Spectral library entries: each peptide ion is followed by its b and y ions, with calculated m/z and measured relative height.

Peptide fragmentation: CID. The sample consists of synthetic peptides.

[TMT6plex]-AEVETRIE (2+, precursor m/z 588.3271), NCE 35
261.14	3	y2
301.21	7	b1
417.25	1	y3
430.25	20	b2
458.26	88	b6++
514.80	23	b7++
518.29	99	y4
529.32	20	b3
647.34	4	y5
658.36	100	b4
746.40	15	y6
759.41	5	b5
875.45	8	y7

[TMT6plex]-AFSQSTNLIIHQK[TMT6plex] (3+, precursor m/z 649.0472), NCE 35
301.21	5	b1
321.20	39	y3++
376.28	60	y1
377.74	27	y4++
434.28	8	y5++
448.28	13	b2
490.83	6	y6++
504.33	100	y2
535.31	6	b3
547.85	5	y7++
598.37	5	y8++
641.39	89	y3
663.37	23	b4
705.92	2	y10++
721.40	42	b11++
749.43	5	y11++
750.40	15	b5
754.48	84	y4
785.43	40	b12++
822.97	10	y12++
851.45	10	b6
867.56	21	y5
965.49	32	b7
980.65	3	y6
1078.57	35	b8
1191.66	29	b9
1304.74	26	b10

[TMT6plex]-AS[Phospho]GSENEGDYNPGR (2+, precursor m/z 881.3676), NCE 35
301.21	4	b1
329.19	11	y3
443.24	7	y4
468.21	7	b2
511.22	1	y9++
525.23	1	b3
606.30	100	y5
612.26	2	b4
721.33	4	y6
731.27	2	y13++
741.30	6	b5
778.35	24	y7
855.34	7	b6
907.39	6	y8
984.39	12	b7
1021.43	17	y9
1041.41	4	b8
1150.48	4	y10
1156.44	34	b9
1237.51	3	y11
1294.53	36	y12
1319.50	6	b10
1433.54	15	b11
1587.62	3	b13

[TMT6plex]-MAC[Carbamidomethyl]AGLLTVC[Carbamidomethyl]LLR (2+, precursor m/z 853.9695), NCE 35
288.20	3	y2
361.21	44	b1
401.29	5	y3
432.25	39	b2
522.82	5	y9++
558.33	3	y10++
561.32	21	y4
592.28	45	b3
638.35	4	y11++
660.39	19	y5
663.32	39	b4
673.87	5	y12++
720.34	66	b5
761.43	48	y6
833.42	100	b6
874.52	47	y7
946.51	74	b7
987.60	17	y8
1044.62	77	y9
1047.55	31	b8
1115.66	61	y10
1146.62	22	b9
1275.69	66	y11
1306.65	16	b10
1346.73	88	y12
1419.74	15	b11
1532.82	18	b12

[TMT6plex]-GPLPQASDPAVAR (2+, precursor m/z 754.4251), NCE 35
287.19	2	b1
497.33	8	b3
513.31	100	y5
722.44	6	b5
793.48	1	b6
995.54	90	b8
1011.52	8	y10
1221.66	2	y12
1262.69	1	b11
1333.73	2	b12

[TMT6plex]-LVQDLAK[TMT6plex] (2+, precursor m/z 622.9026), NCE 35
343.25	36	b1
376.28	30	y1
442.32	32	b2
447.31	20	y2
560.40	90	y3
570.38	17	b3
675.42	27	y4
685.41	100	b4
798.49	18	b5
803.48	46	y5
869.53	18	b6
902.55	52	y6